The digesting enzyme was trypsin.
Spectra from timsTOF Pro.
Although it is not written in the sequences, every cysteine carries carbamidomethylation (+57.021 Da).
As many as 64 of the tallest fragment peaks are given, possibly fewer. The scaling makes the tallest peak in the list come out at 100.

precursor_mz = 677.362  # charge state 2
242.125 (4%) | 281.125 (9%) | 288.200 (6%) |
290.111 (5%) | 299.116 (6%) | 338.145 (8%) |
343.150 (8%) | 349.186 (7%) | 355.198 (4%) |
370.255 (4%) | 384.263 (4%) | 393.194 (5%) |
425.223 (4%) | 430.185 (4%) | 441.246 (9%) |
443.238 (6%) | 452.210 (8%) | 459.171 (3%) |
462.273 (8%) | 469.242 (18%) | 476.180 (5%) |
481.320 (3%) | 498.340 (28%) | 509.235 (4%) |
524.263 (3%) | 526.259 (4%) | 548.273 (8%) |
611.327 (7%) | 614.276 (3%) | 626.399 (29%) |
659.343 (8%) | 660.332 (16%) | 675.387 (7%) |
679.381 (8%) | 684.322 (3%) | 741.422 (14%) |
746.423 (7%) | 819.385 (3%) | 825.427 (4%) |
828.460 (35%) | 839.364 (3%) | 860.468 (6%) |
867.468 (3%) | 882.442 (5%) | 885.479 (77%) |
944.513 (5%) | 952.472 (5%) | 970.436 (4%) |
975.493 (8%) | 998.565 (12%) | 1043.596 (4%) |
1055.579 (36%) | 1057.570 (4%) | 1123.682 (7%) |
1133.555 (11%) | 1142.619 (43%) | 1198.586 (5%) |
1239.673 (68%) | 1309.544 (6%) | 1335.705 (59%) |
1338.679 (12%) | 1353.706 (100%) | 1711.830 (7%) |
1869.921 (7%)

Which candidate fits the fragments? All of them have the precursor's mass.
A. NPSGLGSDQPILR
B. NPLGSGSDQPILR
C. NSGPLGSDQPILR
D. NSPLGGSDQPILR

Option A. b and y ions with a match: 13 for A, 11 for B, 11 for C and 11 for D.

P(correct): 99%
What each peak is:
parent: 1353.706
y8: 885.479
y12: 1239.673
y11: 1142.619
y10: 1055.579
y7: 828.460
y5: 626.399
y4: 498.340
b5: 469.242
y6: 741.422
y9: 998.565
b3-H2O: 281.125
a5: 441.246
b4-H2O: 338.145
b5-NH3: 452.210
y12-H2O++: 611.327
y2: 288.200
y8++: 443.238
b6: 526.259
int PSGL: 355.198
y3-NH3: 384.263
b6-NH3: 509.235
b9-NH3: 839.364
y4-NH3: 481.320
y8-H2O: 867.468